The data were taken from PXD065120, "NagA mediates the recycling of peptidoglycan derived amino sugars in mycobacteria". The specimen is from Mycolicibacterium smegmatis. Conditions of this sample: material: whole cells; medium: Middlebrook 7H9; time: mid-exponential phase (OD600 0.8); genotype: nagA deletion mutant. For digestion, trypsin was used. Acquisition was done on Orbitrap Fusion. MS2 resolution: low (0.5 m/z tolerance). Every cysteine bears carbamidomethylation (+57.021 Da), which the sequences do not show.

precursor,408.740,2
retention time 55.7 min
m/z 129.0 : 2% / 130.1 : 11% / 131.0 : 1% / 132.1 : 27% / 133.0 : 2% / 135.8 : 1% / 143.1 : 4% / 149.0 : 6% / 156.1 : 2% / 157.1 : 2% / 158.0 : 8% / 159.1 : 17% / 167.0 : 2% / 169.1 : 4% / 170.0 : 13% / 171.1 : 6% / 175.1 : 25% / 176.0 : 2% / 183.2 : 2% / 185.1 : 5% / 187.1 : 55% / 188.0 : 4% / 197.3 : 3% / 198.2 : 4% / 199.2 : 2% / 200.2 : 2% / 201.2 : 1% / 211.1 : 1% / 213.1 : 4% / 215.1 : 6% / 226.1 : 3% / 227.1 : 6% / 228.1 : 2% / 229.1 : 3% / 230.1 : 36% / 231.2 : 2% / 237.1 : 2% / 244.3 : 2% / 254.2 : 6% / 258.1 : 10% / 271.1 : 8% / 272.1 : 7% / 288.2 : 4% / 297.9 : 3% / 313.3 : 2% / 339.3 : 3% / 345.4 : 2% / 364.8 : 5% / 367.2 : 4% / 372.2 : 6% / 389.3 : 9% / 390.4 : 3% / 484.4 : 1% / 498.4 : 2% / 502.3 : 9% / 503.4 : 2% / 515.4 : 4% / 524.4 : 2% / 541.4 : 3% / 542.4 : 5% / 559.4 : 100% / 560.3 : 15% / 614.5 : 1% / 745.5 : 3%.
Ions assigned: y1 +R at 175.1, y2 +I at 288.2, y3 +T at 389.3, y4 +L at 502.3, y5 +G at 559.4, y6 +W at 745.5, b2 +AW at 258.1, y3-NH3 at 372.2, y5-H2O at 541.4, y5-NH3 at 542.4, a2 at 230.1, y2-NH3 or y5-H2O²⁺ at 271.1, immonium W at 159.1, y3 13C at 390.4, y4 13C at 503.4, y5 13C at 560.3
Plausible peptides:
- AWGLTIR - 99%
Modified residues: none; Cleavages seen: 6 of 6; Protein match: AMP-dependent synthetase and ligase (MSMEG_5650, A0R3Z5); Taxon: Mycolicibacterium smegmatis